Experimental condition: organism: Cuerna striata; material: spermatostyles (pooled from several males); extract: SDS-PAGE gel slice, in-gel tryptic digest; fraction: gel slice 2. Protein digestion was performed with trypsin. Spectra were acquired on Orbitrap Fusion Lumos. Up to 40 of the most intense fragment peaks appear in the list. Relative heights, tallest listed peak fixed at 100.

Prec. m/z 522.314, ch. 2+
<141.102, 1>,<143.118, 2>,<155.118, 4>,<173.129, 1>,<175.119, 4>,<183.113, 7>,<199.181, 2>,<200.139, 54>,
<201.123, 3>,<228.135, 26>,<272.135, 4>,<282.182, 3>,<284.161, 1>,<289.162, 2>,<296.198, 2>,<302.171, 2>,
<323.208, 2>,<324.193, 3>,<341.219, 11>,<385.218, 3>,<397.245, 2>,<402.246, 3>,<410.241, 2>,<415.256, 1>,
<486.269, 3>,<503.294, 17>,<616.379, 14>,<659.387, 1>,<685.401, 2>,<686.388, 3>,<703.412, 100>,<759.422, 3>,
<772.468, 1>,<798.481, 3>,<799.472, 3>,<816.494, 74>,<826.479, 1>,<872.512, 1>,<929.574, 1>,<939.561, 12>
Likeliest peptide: NLISITLNR (high, 99%)
Theoretical neutral mass: 1042.6135 Da
Backbone bonds with an ion: 8 of 8
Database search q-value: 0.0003
Source protein: Major facilitator superfamily (MFS) profile domain-containing protein (g.13609, A0A1B6ETL8)
Position in protein: 358-366
Neutral mass: 1042.613 Da
Fragment matches:
ion	m/z
int IS-CO	173.13
y1	175.12
int IS-H2O	183.11
a2	200.14
int IS	201.12
b2	228.14
y2-NH3	272.14
int SIT-H2O	284.16
y2	289.16
int SIT	302.17
b3-H2O	323.21
b3-NH3	324.19
b3	341.22
y3-NH3	385.22
y3	402.25
b4-H2O	410.24
int ISIT	415.26
y4-NH3	486.27
y4	503.29
y5	616.38
y6-H2O	685.40
y6-NH3	686.39
y6	703.41
y7-H2O	798.48
y7-NH3	799.47
y7	816.49
y8	929.57